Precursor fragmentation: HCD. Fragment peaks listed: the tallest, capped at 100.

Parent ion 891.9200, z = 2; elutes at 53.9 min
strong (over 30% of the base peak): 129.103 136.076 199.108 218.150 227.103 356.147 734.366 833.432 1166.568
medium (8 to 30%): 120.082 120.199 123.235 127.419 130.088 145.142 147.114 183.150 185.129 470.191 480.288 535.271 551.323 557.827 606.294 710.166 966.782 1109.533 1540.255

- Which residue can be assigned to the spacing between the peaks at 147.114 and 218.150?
  Difference 71.036, in line with alanine (A) (residue mass 71.037).

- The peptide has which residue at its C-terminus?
  Lysine, written K.

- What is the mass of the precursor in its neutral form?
  Neutral mass = 2 × (m/z − 1.00728) = 1781.825 Da.

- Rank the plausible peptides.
  PEENFGDDSGLAAYVAK, 99%

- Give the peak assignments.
  imm F 120.082; y1-H2O 129.103; y1-NH3 130.088; imm Y 136.076; y1 147.114; int LA 185.129; a2 199.108; y2 218.150; b2 227.103; b3 356.147; b4 470.191; y4 480.288; y5 551.323; y12 1166.568

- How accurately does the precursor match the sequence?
  m/z calculated: 891.9127. Resulting error: +8.2 ppm.

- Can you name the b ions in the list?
  b2, b3 and b4.

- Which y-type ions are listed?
  y1, y2, y4, y5 and y12.

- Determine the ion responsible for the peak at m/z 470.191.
  It is b4 at m/z 470.191: the first 4 residues (PEEN), charge 1+.